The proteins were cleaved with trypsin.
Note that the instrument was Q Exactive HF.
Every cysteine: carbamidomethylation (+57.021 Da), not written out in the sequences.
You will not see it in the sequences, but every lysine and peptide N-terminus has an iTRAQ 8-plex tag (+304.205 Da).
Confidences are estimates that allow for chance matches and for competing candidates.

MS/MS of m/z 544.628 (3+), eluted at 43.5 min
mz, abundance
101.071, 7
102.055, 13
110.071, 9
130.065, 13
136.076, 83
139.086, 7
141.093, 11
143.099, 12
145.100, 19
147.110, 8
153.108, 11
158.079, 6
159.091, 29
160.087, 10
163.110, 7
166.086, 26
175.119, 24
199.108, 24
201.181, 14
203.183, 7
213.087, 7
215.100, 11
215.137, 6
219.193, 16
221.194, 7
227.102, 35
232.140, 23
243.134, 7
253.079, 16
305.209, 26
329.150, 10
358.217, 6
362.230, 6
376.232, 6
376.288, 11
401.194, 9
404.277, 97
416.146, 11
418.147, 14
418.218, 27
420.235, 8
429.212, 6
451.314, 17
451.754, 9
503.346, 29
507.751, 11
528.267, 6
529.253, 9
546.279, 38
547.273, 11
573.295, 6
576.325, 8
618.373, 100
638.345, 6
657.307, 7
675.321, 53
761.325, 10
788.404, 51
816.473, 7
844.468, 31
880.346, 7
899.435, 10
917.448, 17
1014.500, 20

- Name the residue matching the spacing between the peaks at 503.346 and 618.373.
  The separation is 115.027, consistent with aspartate (D) at residue mass 115.027.

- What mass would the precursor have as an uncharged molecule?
  By the relation M = (m/z − 1.00728) × 3, M is 1630.862 Da.

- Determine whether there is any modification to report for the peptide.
  Nope.

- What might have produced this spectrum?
  - VVDPELEQWGR (99%)

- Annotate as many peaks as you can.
  Imm-Q: 101.071
Imm-E: 102.055
Imm-W: 159.091
y1+: 175.119
int. PE-CO: 199.108
int. DP: 213.087
int. VD: 215.100
int. EL-CO: 215.137
int. PE: 227.102
y2+: 232.140
int. EL: 243.134
a1+: 376.288
y3-NH3+: 401.194
b1+: 404.277
y3+: 418.218
b2+: 503.346
y8++: 507.751
y4-H2O+: 528.267
y4-NH3+: 529.253
y4+: 546.279
b3+: 618.373
y5-H2O+: 657.307
y5+: 675.321
y6+: 788.404
a5+: 816.473
b5+: 844.468
y7-H2O+: 899.435
y7+: 917.448
y8+: 1014.500